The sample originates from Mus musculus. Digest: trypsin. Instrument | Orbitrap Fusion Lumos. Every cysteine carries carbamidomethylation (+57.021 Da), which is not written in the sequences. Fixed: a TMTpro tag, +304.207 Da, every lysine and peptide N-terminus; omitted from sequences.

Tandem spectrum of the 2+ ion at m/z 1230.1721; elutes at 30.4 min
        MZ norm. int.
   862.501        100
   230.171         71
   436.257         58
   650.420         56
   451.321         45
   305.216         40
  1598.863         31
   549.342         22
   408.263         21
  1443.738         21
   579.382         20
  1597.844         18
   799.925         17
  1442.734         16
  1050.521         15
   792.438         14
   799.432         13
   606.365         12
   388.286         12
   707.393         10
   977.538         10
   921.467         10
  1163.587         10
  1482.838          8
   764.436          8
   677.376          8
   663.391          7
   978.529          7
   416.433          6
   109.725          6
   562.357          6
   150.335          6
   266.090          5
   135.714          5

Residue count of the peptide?
14 residues in total.

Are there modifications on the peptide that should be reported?
No, there is none to report.

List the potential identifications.
1) MLGGEEEKDPDAQK, very high

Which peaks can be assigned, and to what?
- y1, 451.321
- y2, 579.382
- y3, 650.420
- y5, 862.501
- y6, 977.538
- b1, 436.257
- b2, 549.342
- b3, 606.365
- b4, 663.391
- b5, 792.438
- b6, 921.467
- b7, 1050.521
- b8, 1482.838
- b9, 1597.844
- b9^2, 799.432
- y2-NH3, 562.357
- a1, 408.263
- a5, 764.436
- tag ion, 305.216

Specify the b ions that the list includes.
b1, b2, b3, b4, b5, b6, b7, b8 and b9.

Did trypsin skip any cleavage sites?
It contains 1, located after K8.